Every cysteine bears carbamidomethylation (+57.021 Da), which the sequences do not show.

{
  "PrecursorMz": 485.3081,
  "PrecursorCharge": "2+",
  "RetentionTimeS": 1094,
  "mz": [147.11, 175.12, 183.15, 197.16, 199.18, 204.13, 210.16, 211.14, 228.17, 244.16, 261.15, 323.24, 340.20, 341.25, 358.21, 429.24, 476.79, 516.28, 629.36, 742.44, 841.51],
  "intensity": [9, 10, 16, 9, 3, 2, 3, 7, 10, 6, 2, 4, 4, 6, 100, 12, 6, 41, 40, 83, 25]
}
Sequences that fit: {"KVIISAPGGK": "secure"}
Modifications: none | Elemental formula: C44H80N12O12 | Theoretical neutral mass: 968.6019 Da | Error: -0.2 ppm | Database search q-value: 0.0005 | Precursor neutral mass: 968.602 Da | Residues whose order the peaks leave open: none
Peak assignments:
| m/z | ion |
|---|---|
| 147.11 | y1 |
| 204.13 | y2 |
| 261.15 | y3 |
| 358.21 | y4 |
| 429.24 | y5 |
| 516.28 | y6 |
| 629.36 | y7 |
| 742.44 | y8 |
| 841.51 | y9 |
| 228.17 | b2 |
| 341.25 | b3 |
| 340.20 | y4-H2O |
| 210.16 | b2-H2O |
| 211.14 | b2-NH3 |
| 323.24 | b3-H2O |
| 476.79 | precursor-NH3^2+ |

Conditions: For digestion, trypsin was used. Spectrometer: Q Exactive HF.